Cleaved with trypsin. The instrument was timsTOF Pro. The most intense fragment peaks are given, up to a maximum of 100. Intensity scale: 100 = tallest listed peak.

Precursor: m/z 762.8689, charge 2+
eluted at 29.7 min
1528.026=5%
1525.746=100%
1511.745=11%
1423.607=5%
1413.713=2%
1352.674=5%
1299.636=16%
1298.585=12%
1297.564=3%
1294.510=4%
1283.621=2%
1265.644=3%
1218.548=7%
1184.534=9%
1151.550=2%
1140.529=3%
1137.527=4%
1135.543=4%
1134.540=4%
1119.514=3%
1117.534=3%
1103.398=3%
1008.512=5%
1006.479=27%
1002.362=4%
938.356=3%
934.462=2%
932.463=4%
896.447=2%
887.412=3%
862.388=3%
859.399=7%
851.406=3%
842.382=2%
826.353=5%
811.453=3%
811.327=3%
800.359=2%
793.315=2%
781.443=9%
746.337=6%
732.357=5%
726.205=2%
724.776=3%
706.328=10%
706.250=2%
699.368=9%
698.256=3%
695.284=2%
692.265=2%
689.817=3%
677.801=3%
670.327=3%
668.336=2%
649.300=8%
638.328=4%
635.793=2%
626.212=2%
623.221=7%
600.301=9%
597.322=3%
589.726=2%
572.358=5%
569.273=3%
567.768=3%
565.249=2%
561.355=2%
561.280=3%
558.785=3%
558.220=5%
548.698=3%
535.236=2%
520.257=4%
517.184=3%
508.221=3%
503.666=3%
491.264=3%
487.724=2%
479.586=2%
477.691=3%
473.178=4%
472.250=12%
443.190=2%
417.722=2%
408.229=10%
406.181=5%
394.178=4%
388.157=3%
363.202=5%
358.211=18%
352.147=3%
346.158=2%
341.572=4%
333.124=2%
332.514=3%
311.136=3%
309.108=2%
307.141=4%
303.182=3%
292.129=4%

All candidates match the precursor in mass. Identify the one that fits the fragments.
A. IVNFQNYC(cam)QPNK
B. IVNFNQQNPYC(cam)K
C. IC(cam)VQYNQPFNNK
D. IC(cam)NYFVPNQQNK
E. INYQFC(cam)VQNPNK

Option E: INYQFC(cam)VQNPNK. b and y ions with a match: 2 for A, 2 for B, 1 for C, 1 for D and 11 for E.

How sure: 0.99
Fragment matches: y3 358.211; a3 363.202; y4 472.250; y9^2+ 567.768; y5 600.301; y10^2+ 649.300; y6 699.368; y11^2+ 706.328; b6 826.353; y7-17 842.382; y7 859.399; y8 1006.479; y9 1134.540; y9 M+1 1135.543